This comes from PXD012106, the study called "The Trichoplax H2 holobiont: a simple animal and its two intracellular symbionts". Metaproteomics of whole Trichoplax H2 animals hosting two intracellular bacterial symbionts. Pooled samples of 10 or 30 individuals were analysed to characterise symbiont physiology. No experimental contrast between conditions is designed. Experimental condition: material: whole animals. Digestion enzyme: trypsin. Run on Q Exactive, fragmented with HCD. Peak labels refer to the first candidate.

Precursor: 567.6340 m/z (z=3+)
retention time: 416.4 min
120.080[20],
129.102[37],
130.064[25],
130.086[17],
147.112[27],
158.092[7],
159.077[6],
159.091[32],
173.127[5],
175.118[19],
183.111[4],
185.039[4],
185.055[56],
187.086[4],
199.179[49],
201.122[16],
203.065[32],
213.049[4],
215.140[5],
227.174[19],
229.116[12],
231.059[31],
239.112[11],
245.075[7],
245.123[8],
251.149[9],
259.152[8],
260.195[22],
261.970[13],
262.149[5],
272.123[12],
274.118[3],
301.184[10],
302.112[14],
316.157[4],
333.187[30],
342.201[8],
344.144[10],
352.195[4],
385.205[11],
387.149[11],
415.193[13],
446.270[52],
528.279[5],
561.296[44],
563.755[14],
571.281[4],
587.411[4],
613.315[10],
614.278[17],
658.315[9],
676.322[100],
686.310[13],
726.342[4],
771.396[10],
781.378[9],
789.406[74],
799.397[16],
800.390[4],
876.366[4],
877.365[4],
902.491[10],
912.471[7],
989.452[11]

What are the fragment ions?
175.118 = y1 +R, 262.149 = y2 +S, 333.187 = y3 +A, 446.270 = y4 +I, 561.296 = y5 +D, 676.322 = y6 +D, 789.406 = y7 +I, 902.491 = y8 +L, 227.174 = b2 +LL, 342.201 = b3 +D, 613.315 = b6 +GVD, 799.397 = b7 +W, 912.471 = b8 +L, 158.092 = y1-NH3, 245.123 = y2-NH3, 316.157 = y3-NH3, 658.315 = y6-H2O, 771.396 = y7-H2O, 781.378 = b7-H2O, 199.179 = a2, 159.077 = internal AS, 201.122 = internal LD-CO, 203.065 = internal DD-CO, 229.116 = internal LD, 231.059 = internal DD, 272.123 = internal DGV, 274.118 = internal DW-CO, 302.112 = internal DW, 344.144 = internal IDD, 385.205 = internal LDGV, 387.149 = internal DGVD, 415.193 = internal DWL, 528.279 = internal DWLI, 159.091 = immonium W

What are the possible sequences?
LLDGVDWLIDDIASR (firm, 99%)

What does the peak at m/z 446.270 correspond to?
The signal at m/z 446.270 corresponds to y4, namely the last 4 residues (IASR), charge 1+.

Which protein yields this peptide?
ADP-ribosylation factor-like protein 2 (TRIADDRAFT_63594, B3RKL6, Trichoplax adhaerens), residues 149 to 163.

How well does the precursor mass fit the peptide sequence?
By calculation the m/z is 567.6333, which means an error of +1.2 ppm.